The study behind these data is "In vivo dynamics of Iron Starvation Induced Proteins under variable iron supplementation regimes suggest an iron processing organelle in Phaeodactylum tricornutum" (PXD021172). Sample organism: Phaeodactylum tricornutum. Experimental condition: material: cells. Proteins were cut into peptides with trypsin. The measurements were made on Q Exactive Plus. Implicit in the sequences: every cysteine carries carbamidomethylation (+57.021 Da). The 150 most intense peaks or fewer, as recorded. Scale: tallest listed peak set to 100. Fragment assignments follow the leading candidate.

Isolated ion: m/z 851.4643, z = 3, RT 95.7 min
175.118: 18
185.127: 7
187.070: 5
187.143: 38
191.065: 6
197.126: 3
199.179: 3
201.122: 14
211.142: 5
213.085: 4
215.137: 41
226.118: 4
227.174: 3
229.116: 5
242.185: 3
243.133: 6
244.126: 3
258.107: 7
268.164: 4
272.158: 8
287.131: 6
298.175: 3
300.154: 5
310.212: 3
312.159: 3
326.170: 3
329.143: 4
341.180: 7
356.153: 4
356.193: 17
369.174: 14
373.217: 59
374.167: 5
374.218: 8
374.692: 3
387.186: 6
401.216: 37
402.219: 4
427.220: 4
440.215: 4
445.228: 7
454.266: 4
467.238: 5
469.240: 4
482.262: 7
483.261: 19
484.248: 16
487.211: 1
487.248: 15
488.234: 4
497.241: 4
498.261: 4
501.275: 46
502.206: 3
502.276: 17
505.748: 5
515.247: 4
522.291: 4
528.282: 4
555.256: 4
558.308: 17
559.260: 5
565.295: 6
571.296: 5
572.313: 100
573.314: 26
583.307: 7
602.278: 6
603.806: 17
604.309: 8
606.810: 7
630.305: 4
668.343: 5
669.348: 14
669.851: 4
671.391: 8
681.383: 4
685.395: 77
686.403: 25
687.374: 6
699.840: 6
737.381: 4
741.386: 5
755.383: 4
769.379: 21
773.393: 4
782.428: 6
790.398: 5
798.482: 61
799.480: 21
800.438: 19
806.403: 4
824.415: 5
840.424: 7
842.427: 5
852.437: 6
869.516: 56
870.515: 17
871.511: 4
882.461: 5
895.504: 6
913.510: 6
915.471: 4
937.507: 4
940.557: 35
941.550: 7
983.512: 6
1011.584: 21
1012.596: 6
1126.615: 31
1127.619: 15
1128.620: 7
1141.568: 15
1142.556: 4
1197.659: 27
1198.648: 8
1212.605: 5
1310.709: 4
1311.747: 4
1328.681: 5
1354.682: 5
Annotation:
175.118	y(1)
185.127	int(LA)
187.070	int(AD)
187.143	a(2)
197.126	b(2)-H2O
199.179	int(LL-CO)
201.122	int(SL)
213.085	int(PD)
215.137	b(2)
226.118	int(QP)
227.174	int(LL)
258.107	int(ADA)
272.158	int(SLA)
300.154	int(LAD)
329.143	int(ADAA)
356.193	y(3)-NH3
369.174	int(PDGV)
373.217	y(3)
374.218	y(3)+i
387.186	int(SLAD)
401.216	b(3)
402.219	b(3)+i
483.261	y(4)-H2O
484.248	y(4)-NH3
498.261	b(4)
501.275	y(4)
502.276	y(4)+i
572.313	y(5)
573.314	y(5)+i
583.307	int(PDGVLT)
685.395	y(6)
686.403	y(6)+i
741.386	a(7)
769.379	b(7)
798.482	y(7)
799.480	y(7)+i
869.516	y(8)
870.515	y(8)+i
871.511	y(8)+2i
882.461	b(8)
940.557	y(9)
983.512	b(9)
1011.584	y(10)
1012.596	y(10)+i
1126.615	y(11)
1127.619	y(11)+i
1128.620	y(11)+2i
1197.659	y(12)
Best candidate: TLWPDGVLTATSLADAAALLAQPTR, very strong
Cleavages seen: 17 of 24
From protein: dihydrofolate reductase (PTTT1_LOCUS4579, A0A8J9SVR0)
Protein positions: 59-83
Protein's organism: Phaeodactylum tricornutum
Residues the ladder does not order: T1-L2, D5-V7, A10-L13, P23-T24